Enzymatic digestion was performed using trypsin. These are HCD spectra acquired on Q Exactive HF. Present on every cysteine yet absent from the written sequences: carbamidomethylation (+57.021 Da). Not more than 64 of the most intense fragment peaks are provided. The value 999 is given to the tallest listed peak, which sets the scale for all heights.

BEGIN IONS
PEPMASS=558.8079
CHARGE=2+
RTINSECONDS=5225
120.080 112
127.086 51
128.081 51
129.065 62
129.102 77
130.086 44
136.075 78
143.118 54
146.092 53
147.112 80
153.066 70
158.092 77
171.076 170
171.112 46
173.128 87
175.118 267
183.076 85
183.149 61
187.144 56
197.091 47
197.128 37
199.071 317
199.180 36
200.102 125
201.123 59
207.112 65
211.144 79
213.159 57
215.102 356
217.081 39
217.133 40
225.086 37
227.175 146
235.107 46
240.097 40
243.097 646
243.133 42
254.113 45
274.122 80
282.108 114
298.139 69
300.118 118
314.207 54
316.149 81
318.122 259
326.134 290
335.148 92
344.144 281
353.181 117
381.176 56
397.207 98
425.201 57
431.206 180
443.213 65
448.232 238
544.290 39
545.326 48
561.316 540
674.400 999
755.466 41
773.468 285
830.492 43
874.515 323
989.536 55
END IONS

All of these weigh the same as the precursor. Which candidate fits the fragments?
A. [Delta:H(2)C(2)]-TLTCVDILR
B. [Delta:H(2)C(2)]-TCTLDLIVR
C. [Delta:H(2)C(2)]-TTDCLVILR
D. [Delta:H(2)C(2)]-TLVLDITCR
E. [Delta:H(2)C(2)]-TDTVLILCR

E, [Delta:H(2)C(2)]-TDTVLILCR. Matched b and y ions: 2 for A, 2 for B, 4 for C, 3 for D and 11 for E.

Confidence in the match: high, 85%
Peaks accounted for: 674.400 y5 | 243.097 b2 | 561.316 y4 | 215.102 a2 | 874.515 y7 | 199.071 internal-DT-18 | 326.134 b3-18 | 773.468 y6 | 344.144 b3 | 175.118 y1 | 318.122 y2-17 | 448.232 y3 | 431.206 y3-17 | 227.175 internal-LI | 335.148 y2 | 173.128 internal-TV-28 | 316.149 a3 | 274.122 internal-LC | 158.092 y1-17 | 443.213 b4 | 201.123 internal-TV | 425.201 b4-18 | 213.159 internal-VL | 989.536 y8 | 314.207 internal-TVL | 544.290 y4-17 | 217.081 internal-DT | 225.086 b2-18 | 199.180 internal-LI-28